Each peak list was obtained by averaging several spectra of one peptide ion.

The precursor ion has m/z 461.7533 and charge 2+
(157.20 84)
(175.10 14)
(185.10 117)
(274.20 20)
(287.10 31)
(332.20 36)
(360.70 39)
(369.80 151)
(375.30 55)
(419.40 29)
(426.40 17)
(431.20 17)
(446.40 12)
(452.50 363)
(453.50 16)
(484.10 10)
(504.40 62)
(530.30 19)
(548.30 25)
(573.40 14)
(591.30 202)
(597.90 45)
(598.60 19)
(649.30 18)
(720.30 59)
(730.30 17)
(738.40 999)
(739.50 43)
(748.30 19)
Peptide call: AIFSETVR - high
Mods: none; Elemental formula: C41H67N11O13; Intensity explained: 92%; Bond coverage: 6 of 7
Matched peaks: 175.10 [y1], 274.20 [y2], 375.30 [y3], 504.40 [y4], 591.30 [y5], 738.40 [y6], 369.80 [y6^2], 185.10 [b2], 332.20 [b3], 419.40 [b4], 548.30 [b5], 649.30 [b6], 720.30 [y6-H2O], 360.70 [y6-H2O^2], 530.30 [b5-H2O], 157.20 [a2 or y1-H2O], 452.50 [prec-H2O^2], 739.50 [y6 13C]

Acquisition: Sample species: Schizosaccharomyces pombe. How were the ions fragmented? By CID. The fragment scans are low resolution (about ±0.5 m/z).